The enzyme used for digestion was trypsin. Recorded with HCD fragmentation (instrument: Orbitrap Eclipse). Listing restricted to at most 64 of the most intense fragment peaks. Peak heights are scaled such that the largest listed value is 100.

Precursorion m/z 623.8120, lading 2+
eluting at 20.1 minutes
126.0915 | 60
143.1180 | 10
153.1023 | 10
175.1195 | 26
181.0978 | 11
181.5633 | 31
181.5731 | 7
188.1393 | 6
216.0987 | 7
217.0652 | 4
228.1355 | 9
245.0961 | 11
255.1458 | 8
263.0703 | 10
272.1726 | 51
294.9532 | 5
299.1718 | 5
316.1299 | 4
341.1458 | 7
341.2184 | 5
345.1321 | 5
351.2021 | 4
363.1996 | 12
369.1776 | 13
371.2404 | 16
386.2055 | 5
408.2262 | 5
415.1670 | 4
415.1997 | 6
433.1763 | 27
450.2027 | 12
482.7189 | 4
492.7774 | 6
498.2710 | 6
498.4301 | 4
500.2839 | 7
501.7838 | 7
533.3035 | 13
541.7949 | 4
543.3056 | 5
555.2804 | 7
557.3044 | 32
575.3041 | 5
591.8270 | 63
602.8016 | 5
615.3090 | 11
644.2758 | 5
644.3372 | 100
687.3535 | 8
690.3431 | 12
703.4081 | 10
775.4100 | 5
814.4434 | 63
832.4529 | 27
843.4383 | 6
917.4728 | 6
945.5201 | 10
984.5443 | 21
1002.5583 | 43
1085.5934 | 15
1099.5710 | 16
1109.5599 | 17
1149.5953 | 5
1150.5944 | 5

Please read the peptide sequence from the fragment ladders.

The neutral mass of the precursor (m/z 623.8120, 2+) is 1245.609 Da.

y series (read from the C-terminus; start 19.018, water plus a proton):
y1 175.1195: +156.1017 = R
y2 272.1726: +97.0531 = P
y3 371.2404: +99.0678 = V
y4 500.2839: +129.0435 = E
y5 557.3044: +57.0205 = G
y6 644.3372: +87.0328 = S
y(n) 814.4434: +170.1062 = a gap that could be A + V, or G + L/I
y(n) 984.5443: +170.1009 = a gap that could be A + V, or G + L/I
y(n) 1099.5710: +115.0267 = D
Last y ion to MH+: 147.05 = M(+15.99)

b series, read from the N-terminus, beginning at a proton (1.007):
b2 263.0703: +262.0630 = a gap that could be D + M(+15.99), or M + M
b(n) 433.1763: +170.1060 = a gap that could be A + V, or G + L/I

Partial sequence: M[Oxidation]D[170.1060 Da][170.1062 Da]SGEVPR.

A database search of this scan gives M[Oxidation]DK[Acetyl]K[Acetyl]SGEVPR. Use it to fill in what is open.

Gap 170.1060 -> K[Acetyl] (170.106)
Gap 170.1062 -> K[Acetyl] (170.106)
Calculated mass 1245.602 Da; observed 1245.609 Da.

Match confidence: 0.90
Peak identities: {"126.0915": "Imm-K(ac)-17", "143.1180": "Imm-K(ac)", "175.1195": "y1", "255.1458": "y2-17", "263.0703": "b2", "272.1726": "y2", "341.2184": "internal-K[Acetyl]K[Acetyl]", "369.1776": "b3-64", "371.2404": "y3", "415.1670": "b3-18", "433.1763": "b3", "492.7774": "y8(2+)", "500.2839": "y4", "557.3044": "y5", "644.3372": "y6", "814.4434": "y7", "984.5443": "y8", "1099.5710": "y9"}